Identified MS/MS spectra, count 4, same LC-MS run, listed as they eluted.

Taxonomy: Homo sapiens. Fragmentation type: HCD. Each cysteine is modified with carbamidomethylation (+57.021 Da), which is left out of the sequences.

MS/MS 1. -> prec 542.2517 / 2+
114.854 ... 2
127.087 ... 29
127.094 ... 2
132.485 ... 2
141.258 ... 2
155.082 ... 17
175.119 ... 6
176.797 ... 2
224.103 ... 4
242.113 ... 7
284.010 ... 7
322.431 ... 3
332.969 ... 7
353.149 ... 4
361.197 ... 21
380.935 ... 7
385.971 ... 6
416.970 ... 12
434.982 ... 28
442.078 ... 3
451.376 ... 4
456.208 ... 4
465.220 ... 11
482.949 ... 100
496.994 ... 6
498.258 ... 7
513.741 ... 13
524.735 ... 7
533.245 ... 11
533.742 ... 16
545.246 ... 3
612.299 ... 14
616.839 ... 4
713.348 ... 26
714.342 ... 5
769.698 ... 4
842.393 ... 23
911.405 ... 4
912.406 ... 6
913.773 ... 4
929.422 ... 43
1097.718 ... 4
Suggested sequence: GPSETNHWR (99%)
Fragment assignments:
127.087 → a_2
155.082 → b_2
175.119 → y_1
224.103 → b_3-18
242.113 → b_3
353.149 → b_4-18
361.197 → y_2
456.208 → y_7-18(2+)
465.220 → y_7(2+)
498.258 → y_3
513.741 → y_8(2+)
533.245 → prec-18(2+)
533.742 → prec-17(2+)
612.299 → y_4
713.348 → y_5
842.393 → y_6
911.405 → y_7-18
912.406 → y_7-17
929.422 → y_7

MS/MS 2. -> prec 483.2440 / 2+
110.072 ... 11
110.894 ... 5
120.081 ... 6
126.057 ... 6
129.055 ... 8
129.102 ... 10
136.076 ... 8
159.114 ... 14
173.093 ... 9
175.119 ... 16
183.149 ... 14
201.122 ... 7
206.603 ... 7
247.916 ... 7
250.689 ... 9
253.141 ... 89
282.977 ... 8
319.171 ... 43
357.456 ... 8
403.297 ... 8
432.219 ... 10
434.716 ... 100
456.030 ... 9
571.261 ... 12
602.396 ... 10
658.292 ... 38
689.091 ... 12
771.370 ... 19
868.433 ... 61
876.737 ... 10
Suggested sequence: PPISHDGSR (99%)
Fragment assignments:
110.072 → imm H
175.119 → y_1
201.122 → IS internal
319.171 → y_3
434.716 → y_8(2+)
571.261 → y_5
658.292 → y_6
771.370 → y_7
868.433 → y_8

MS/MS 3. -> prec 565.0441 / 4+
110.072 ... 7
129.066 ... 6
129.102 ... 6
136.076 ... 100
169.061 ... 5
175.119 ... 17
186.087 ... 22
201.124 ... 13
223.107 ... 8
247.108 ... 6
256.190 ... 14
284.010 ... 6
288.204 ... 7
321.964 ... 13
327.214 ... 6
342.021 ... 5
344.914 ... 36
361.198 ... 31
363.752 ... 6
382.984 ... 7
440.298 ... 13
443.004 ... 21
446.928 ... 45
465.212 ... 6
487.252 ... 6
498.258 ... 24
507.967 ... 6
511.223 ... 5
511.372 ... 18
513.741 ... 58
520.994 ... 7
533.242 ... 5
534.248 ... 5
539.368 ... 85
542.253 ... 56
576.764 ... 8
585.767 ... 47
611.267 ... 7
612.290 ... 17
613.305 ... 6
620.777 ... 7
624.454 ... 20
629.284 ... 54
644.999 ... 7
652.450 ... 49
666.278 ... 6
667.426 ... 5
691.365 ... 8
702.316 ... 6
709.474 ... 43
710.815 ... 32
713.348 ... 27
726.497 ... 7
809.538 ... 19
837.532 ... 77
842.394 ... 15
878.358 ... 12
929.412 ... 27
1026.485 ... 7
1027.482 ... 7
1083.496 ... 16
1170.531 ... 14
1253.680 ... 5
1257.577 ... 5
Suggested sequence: IGRIVIGQYSSGPSETNHWR (99%)
Fragment assignments:
110.072 → imm H
136.076 → imm Y
175.119 → y_1
186.087 → GQ internal
327.214 → b_3
361.198 → y_2
440.298 → b_4
465.212 → y_7(2+)
498.258 → y_3
511.372 → a_5
513.741 → y_8(2+)
533.242 → y_9-18(2+)
539.368 → b_5
542.253 → y_9(2+)
576.764 → y_10-18(2+)
585.767 → y_10(2+)
624.454 → a_6
629.284 → y_11(2+)
652.450 → b_6
709.474 → b_7
710.815 → y_12(2+)
713.348 → y_5
809.538 → a_8
837.532 → b_8
842.394 → y_6
1083.496 → y_9
1170.531 → y_10

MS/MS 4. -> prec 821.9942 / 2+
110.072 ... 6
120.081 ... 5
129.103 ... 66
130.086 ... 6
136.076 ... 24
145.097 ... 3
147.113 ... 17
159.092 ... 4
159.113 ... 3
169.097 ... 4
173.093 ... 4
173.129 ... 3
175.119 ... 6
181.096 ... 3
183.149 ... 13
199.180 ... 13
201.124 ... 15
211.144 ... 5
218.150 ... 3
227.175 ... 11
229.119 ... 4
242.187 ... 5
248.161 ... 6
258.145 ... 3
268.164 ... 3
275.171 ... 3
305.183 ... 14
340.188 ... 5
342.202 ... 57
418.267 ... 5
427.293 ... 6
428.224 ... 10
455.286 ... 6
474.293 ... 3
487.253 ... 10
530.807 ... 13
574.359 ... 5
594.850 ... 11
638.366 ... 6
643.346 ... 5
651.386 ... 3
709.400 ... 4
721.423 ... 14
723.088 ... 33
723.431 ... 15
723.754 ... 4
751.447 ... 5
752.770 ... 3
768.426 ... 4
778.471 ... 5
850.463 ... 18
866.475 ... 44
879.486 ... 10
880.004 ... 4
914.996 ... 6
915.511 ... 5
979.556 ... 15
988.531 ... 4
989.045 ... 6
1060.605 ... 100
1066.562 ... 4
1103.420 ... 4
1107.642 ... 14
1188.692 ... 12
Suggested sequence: LIDIKPIEFGVLSAK (99%)
Fragment assignments:
120.081 → imm F
129.103 → y_1-18
130.086 → y_1-17
147.113 → y_1
183.149 → PI-28 internal
199.180 → a_2
201.124 → y_2-17
211.144 → PI internal
218.150 → y_2
227.175 → b_2
229.119 → ID internal
242.187 → IK internal
305.183 → y_3
340.188 → PIE internal
342.202 → b_3
418.267 → y_4
427.293 → a_4
455.286 → b_4
487.253 → PIEF internal
530.807 → y_10(2+)
574.359 → y_6
594.850 → y_11(2+)
643.346 → PIEFGV internal
651.386 → y_12(2+)
721.423 → y_7
850.463 → y_8
1060.605 → y_10
1188.692 → y_11